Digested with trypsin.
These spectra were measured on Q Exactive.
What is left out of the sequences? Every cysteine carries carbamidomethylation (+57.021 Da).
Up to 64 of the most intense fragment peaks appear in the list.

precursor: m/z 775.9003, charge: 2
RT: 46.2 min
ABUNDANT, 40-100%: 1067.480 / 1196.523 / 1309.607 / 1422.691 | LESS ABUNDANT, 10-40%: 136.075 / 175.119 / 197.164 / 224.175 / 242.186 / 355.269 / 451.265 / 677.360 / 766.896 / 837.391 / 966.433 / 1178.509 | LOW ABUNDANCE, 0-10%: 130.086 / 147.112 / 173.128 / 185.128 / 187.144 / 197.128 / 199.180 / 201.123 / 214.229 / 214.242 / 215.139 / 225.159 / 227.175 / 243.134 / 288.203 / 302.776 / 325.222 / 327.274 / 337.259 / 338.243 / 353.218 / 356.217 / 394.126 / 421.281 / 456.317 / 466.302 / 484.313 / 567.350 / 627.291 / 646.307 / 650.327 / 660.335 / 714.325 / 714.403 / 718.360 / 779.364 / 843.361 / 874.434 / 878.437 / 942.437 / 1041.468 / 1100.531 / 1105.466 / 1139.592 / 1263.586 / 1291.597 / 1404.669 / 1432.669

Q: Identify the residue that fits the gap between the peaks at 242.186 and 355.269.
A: A gap of 113.083 fits leucine or isoleucine (L/I), residue mass 113.084.

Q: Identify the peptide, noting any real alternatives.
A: KILEENM[Oxidation]KLECK (confidence 99%)

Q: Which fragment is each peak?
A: 1309.607 y10+; 1067.480 y8+; 1196.523 y9+; 1422.691 y11+; 677.360 y5+; 242.186 b2+; 355.269 b3+; 224.175 b2-H2O+; 766.896 precursor-H2O++; 1178.509 y9-H2O+; 337.259 b3-H2O+; 215.139 int. LE-CO; 199.180 int. IL-CO; 243.134 int. LE; 147.112 y1+; 227.175 int. IL; 225.159 b2-NH3+; 484.313 b4+; 874.434 b7+; 456.317 a4+; 130.086 y1-NH3+; 327.274 a3+; 466.302 b4-H2O+; 1291.597 y10-H2O+; 338.243 b3-NH3+; 660.335 y5-NH3+; 646.307 y10-H2O++; 1404.669 b11+; 356.217 int. ILE